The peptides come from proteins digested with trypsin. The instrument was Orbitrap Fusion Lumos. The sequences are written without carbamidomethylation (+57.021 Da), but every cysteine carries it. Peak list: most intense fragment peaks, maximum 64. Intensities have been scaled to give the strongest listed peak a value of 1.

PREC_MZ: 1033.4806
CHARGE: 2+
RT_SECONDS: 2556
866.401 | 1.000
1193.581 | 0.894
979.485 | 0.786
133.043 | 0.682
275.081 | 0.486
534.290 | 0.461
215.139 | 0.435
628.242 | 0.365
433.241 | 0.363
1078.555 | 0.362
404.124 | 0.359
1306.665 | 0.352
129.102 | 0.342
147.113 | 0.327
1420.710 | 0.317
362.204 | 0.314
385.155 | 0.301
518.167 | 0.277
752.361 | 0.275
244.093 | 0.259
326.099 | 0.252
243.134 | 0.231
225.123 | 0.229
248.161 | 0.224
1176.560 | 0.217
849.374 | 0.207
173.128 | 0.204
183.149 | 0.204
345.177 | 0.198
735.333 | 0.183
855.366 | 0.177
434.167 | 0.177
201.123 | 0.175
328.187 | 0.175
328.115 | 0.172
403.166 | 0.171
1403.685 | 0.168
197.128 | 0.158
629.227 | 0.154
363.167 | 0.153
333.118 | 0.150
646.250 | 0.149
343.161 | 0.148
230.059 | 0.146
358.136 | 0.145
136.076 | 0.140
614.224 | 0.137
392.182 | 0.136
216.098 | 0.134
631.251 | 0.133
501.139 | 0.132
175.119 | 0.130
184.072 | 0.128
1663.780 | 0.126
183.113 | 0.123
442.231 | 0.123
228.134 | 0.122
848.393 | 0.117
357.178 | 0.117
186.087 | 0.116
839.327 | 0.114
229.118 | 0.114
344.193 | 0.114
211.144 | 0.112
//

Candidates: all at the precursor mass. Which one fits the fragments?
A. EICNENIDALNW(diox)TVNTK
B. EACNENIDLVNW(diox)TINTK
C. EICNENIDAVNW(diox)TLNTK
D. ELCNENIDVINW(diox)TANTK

ELCNENIDVINW(diox)TANTK, listed as D. Matches (b and y ions) = 11 for A, 3 for B, 11 for C and 16 for D.

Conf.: 90%
Fragment annotation: y1 = 147.113, y2 = 248.161, y3 = 362.204, y4 = 433.241, y5 = 534.290, y6 = 752.361, y7 = 866.401, y8 = 979.485, y9 = 1078.555, y10 = 1193.581, y11 = 1306.665, y12 = 1420.710, y14 = 1663.780, b2 = 243.134, b3 = 403.166, b5 = 646.250, y1-H2O = 129.102, y3-H2O = 344.193, y3-NH3 = 345.177, y6-NH3 = 735.333, y7-H2O = 848.393, y7-NH3 = 849.374, y10-NH3 = 1176.560, y12-NH3 = 1403.685, b2-H2O = 225.123, b3-H2O = 385.155, b5-H2O = 628.242, b5-NH3 = 629.227, b7-H2O = 855.366, a2 = 215.139, AN internal = 186.087, ID-CO internal = 201.123, NT internal = 216.098, NI internal = 228.134, ID internal = 229.118, NE internal = 244.093, CN internal = 275.081, IDV internal = 328.187, NW(diox) internal = 333.118, NID internal = 343.161, ENI internal = 357.178, NEN internal = 358.136, CNE internal = 404.124, NW(diox)T internal = 434.167, NIDV internal = 442.231, CNEN internal = 518.167, C(cam) immonium = 133.043